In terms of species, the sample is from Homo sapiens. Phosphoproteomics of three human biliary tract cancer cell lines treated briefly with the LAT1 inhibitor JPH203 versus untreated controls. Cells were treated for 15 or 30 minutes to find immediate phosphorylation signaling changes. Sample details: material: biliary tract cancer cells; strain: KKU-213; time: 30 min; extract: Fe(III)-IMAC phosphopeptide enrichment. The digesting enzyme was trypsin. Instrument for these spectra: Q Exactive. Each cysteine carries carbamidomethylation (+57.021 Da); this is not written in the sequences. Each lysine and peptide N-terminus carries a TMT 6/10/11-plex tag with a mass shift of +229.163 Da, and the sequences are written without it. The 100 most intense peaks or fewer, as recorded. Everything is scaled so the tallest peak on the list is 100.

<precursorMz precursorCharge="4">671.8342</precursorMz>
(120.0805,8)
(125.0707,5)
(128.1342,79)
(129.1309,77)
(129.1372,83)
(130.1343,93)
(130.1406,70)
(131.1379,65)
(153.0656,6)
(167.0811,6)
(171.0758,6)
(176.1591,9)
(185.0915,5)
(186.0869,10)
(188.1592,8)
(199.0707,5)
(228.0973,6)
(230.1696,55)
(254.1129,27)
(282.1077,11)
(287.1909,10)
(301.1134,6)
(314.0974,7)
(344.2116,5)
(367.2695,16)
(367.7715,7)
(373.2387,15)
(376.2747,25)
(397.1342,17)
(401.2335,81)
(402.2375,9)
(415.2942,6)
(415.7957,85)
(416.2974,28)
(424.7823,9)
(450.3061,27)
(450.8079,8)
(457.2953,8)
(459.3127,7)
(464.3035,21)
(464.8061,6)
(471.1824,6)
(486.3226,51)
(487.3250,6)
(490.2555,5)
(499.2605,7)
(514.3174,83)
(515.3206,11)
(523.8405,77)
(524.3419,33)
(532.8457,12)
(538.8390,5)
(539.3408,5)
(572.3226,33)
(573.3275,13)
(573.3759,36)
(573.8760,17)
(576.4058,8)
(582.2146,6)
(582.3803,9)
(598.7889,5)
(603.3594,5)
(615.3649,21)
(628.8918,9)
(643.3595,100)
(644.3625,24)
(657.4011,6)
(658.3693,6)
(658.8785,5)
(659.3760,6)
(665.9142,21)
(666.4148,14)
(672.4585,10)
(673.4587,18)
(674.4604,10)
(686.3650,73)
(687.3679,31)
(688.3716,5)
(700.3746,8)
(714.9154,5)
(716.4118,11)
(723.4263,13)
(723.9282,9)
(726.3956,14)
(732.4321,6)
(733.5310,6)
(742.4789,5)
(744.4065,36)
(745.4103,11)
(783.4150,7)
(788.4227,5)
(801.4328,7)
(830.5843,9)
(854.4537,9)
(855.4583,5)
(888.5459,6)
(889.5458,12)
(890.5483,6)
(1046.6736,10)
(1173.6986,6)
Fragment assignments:
* 376.2747 = y1
* 733.5310 = y2
* 367.2695 = y2(2+)
* 830.5843 = y3
* 415.7957 = y3(2+)
* 287.1909 = b1
* 401.2335 = b2
* 514.3174 = b3
* 643.3595 = b4
* 744.4065 = b5
* 450.3061 = y4-98(2+)
* 1046.6736 = y5-98
* 523.8405 = y5-98(2+)
* 573.3759 = y6-98(2+)
* 665.9142 = y8-98(2+)
* 723.4263 = y9-98(2+)
* 726.3956 = b5-18
* 373.2387 = a2
* 486.3226 = a3
* 615.3649 = a4
* 716.4118 = a5
* 186.0869 = int GQ
* 301.1134 = int DGQ
* 120.0805 = Imm-F
* 230.1696 = whole tag
* 128.1342 = reporter ion
* 129.1309 = reporter ion
* 129.1372 = reporter ion
* 130.1343 = reporter ion
* 130.1406 = reporter ion
* 131.1379 = reporter ion
* 367.7715 = y2(2+) iso1
* 402.2375 = b2 iso1
* 416.2974 = y3(2+) iso1
* 450.8079 = y4-98(2+) iso1
* 487.3250 = a3 iso1
* 515.3206 = b3 iso1
* 524.3419 = y5-98(2+) iso1
* 573.8760 = y6-98(2+) iso1
* 644.3625 = b4 iso1
* 666.4148 = y8-98(2+) iso1
* 723.9282 = y9-98(2+) iso1
* 745.4103 = b5 iso1
Top candidate: GNIETTS[+79.9663]EDGQVFS[+79.9663]PKK
Probability correct: 0.80
Alternatives: GNIETT[+79.9663]SEDGQVFS[+79.9663]PKK (0.20)
Protein match: Zinc finger CCCH domain-containing protein 13 (ZC3H13, Q5T200)
Location: 980-996
Precursor neutral mass: 2683.308 Da